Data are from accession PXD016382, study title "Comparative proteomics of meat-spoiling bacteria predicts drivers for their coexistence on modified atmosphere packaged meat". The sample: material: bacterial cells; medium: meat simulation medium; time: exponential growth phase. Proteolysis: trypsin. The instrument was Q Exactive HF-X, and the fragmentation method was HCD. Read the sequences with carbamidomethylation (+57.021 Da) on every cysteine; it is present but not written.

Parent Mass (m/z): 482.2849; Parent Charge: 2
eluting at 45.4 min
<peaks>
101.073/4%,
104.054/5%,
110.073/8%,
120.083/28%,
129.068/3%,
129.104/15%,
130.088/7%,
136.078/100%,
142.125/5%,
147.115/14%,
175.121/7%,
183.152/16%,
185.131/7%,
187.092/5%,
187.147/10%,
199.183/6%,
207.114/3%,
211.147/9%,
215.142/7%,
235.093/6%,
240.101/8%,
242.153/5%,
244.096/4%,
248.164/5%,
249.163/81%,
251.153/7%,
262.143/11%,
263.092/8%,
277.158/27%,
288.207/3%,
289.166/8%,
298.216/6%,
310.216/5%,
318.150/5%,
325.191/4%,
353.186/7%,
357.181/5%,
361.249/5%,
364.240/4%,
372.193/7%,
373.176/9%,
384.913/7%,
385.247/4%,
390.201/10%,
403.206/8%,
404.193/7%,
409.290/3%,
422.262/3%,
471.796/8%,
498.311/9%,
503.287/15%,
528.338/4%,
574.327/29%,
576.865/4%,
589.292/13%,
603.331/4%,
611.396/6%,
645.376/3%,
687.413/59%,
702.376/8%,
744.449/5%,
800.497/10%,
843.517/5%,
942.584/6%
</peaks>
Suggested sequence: YLLALQDK (confidence 0.99)
Modified residues: none
Calculated monoisotopic mass: 962.5437 Da
Error: +12.0 ppm
Protein match: Metal-dependent carboxypeptidase (RAK27_17710, A0AAW9K7C6)
Location: 487-494
Observed mass: 962.555 Da
Interpreted peaks:
y1	147.115
y2	262.143
y3	390.201
y4	503.287
y5	574.327
y6	687.413
y7	800.497
b2	277.158
y1-H2O	129.104
y1-NH3	130.088
y3-H2O	372.193
y3-NH3	373.176
a2	249.163
LA internal	185.131
LQ internal	242.153
QD internal	244.096
LLA internal	298.216
LQD internal	357.181
immonium Q	101.073
immonium Y	136.078